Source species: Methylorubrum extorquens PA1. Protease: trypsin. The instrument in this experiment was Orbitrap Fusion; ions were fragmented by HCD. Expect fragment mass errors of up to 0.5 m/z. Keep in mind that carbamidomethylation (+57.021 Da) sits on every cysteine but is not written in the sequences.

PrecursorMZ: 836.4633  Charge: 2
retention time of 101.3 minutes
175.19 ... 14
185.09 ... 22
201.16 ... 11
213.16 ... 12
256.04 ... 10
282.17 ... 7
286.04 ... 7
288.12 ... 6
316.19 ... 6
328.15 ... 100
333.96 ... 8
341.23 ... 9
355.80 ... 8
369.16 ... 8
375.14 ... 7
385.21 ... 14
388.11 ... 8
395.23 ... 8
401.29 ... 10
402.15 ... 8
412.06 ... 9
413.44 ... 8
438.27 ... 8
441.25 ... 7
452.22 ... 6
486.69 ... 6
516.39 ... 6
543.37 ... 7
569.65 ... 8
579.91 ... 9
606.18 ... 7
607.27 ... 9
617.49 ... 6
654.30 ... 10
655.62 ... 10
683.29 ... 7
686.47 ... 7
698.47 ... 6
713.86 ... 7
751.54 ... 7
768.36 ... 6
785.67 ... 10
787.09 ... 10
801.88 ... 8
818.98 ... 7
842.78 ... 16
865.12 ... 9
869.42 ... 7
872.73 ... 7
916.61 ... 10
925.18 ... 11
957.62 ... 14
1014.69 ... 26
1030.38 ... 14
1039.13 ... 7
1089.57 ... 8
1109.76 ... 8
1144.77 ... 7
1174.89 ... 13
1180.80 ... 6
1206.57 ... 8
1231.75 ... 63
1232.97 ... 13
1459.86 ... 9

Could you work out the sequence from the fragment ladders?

The precursor at m/z 836.4633, charge 2+, has a neutral mass of 1670.912 Da.

Starting from water plus a proton (19.018), the y series reads from the C-terminus:
y1 175.19: +156.17 = R
y2 288.12: +112.93 = L/I
y3 401.29: +113.17 = L/I
y? 785.67: +384.38 = an unresolved gap
y? 842.78: +57.11 = G
y? 957.62: +114.84 = D
y? 1014.69: +57.07 = G
y? 1174.89: +160.20 = C(+57.02)
y? 1231.75: +56.86 = G
y? 1459.86: +228.11 = tentatively D + L/I, or E + V, or M + P, or N + N, order unknown
From the last y ion to the intact peptide (MH+): 212.06 = tentatively D + P, or L/I + V, order unknown

The b ladder begins at 1.007 (a proton) and is read from the N-terminus:
b2 213.16: +212.15 = tentatively D + P, or L/I + V, order unknown
b3 328.15: +114.99 = D
b4 441.25: +113.10 = L/I

So far the sequence reads [212.15]DLGCGDG[384.38]LLR, with masses in place of the unread parts. L = Leu or Ile.

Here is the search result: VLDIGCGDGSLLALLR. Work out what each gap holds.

VL weighs 212.152, for the gap of 212.15.
SLLA weighs 384.237, for the gap of 384.38.
Peptide mass: 1670.903 Da (calculated).

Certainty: secure
Assigned peaks: y1 at 175.19 | y2 at 288.12 | y3 at 401.29 | y7 at 785.67 | y8 at 842.78 | y9 at 957.62 | y10 at 1014.69 | y11 at 1174.89 | y12 at 1231.75 | y14 at 1459.86 | y15^2 at 787.09 | b2 at 213.16 | b3 at 328.15 | b4 at 441.25 | b9-18 at 869.42 | a2 at 185.09 | a4 at 413.44